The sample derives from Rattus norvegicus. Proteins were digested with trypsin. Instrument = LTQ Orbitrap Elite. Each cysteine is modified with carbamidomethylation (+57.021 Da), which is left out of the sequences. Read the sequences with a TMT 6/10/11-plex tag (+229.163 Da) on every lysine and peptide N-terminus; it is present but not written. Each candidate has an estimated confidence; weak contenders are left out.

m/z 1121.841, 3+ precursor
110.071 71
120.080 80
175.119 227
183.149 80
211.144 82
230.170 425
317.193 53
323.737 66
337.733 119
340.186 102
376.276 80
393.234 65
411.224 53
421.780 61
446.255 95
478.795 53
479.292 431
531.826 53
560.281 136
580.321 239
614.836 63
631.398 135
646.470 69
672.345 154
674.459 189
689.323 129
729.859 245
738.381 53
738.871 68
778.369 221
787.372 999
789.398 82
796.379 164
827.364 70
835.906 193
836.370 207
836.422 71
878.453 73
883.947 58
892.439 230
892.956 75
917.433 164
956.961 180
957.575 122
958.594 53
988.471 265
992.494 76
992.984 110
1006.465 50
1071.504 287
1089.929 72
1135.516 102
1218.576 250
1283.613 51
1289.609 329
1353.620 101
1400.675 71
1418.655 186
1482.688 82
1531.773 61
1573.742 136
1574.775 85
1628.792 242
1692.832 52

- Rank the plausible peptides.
  SKPADSDS(ph)DDDPLEAFM(ox)AEVEDQAAR
P(correct): 95%
Next best: SKPADS(ph)DSDDDPLEAFM(ox)AEVEDQAAR, probability 5%
These differ only in where the modification sits.

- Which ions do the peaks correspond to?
  175.119 is y1, 317.193 is y3, 560.281 is y5, 689.323 is y6, 917.433 is y8, 988.471 is y9, 1135.516 is y10, 1353.620 is y12, 674.459 is b2, 337.733 is b2^2, 421.780 is b4^2, 957.575 is b5, 479.292 is b5^2, 580.321 is b7^2, 836.370 is b11^2, 1071.504 is y10-CH4SO, 1218.576 is y11-CH4SO, 1289.609 is y12-CH4SO, 1418.655 is y13-CH4SO, 1628.792 is y15-CH4SO, 614.836 is b8-H3PO4^2, 672.345 is b9-H3PO4^2, 729.859 is b10-H3PO4^2, 1573.742 is b11-H3PO4, 787.372 is b11-H3PO4^2, 827.364 is b11-H2O^2, 835.906 is b12-H3PO4^2, 892.439 is b13-H3PO4^2, 956.961 is b14-H3PO4^2, 992.494 is b15-H3PO4^2, 646.470 is a2, 183.149 is internal-PL-CO, 211.144 is internal-PL, 340.186 is internal-PLE, 411.224 is internal-PLEA, 120.080 is imm(F), 230.170 is cleaved tag